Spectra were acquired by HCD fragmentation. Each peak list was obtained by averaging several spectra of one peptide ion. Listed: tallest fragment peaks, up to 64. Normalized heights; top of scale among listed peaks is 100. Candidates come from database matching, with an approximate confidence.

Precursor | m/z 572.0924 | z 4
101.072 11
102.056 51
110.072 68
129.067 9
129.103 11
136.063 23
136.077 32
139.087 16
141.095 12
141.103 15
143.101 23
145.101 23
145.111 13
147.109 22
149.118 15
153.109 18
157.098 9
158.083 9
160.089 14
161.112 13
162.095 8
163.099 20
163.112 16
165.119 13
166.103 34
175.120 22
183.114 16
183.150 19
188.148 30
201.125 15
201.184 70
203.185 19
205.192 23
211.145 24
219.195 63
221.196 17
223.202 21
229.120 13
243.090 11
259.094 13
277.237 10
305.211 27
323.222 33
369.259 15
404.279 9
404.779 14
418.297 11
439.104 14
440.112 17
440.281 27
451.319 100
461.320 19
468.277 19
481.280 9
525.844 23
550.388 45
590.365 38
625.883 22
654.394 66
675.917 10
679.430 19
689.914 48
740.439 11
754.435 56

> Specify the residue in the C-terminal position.
That is lysine (K).

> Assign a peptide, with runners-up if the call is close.
(itraq8)-K(itraq8)ALEEAGAEVEVK(itraq8), probability 0.99

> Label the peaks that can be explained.
451.319,y1
550.388,y2
679.430,y3
369.259,b1 2+
404.779,b2 2+
461.320,b3 2+
525.844,b4 2+
590.365,b5 2+
625.883,b6 2+
654.394,b7 2+
689.914,b8 2+
754.435,b9 2+
481.280,y6-NH3 2+
102.056,imm E
305.211,whole tag

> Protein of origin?
Large ribosomal subunit protein bL12 (rplL, P0A7K2), residues 109 to 121.